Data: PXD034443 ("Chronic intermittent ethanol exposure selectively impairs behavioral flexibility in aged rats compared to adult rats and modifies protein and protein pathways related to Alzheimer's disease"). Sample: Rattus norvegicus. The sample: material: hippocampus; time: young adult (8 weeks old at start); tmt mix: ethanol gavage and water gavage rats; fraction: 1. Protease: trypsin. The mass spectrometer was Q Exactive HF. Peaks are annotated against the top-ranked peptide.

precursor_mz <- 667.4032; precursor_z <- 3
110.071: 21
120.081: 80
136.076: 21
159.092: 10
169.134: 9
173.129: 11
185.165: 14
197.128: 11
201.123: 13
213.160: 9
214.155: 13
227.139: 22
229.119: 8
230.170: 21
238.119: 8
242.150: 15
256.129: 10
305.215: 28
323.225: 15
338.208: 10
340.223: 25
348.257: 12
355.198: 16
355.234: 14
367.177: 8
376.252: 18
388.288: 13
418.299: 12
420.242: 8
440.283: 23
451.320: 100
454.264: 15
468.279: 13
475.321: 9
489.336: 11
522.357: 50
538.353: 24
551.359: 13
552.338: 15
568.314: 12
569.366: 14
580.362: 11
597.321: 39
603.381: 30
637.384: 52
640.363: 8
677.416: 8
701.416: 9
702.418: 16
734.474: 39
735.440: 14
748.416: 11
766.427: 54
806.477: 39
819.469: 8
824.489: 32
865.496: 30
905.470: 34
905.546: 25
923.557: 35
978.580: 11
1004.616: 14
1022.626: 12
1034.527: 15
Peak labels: internal VI-CO at 185.165; internal VE-CO at 201.123; internal VI at 213.160; a2 at 214.155; internal VE at 229.119; internal PSA-H2O at 238.119; b2 at 242.150; internal PSA at 256.129; cleaved tag at 305.215; b3-NH3 at 338.208; internal PSAV at 355.198; b3 at 355.234; y1 at 451.320; internal PSAVV at 454.264; y2 at 522.357; b5-H2O at 551.359; b5-NH3 at 552.338; b5 at 569.366; y3 at 637.384; b7-H2O at 735.440; y4-H2O at 748.416; y4 at 766.427; b8-H2O at 806.477; b8 at 824.489; y5 at 865.496; b9-H2O at 905.546; b9 at 923.557; y6 at 978.580; b10-H2O at 1004.616; b10 at 1022.626
Candidate: QLLLTPSAVVIVEDAK(tmtpro), 0.99
PTMs: a TMTpro tag on K16 | Chemical formula: C85[13C]7H159N19[15N]2O27 | Calculated monoisotopic mass: 1999.1890 Da | Source protein: Unconventional myosin-Ic (Myo1c, Q63355) | Residues whose order the peaks leave open: Q1-L2, L4-T5, P6-A8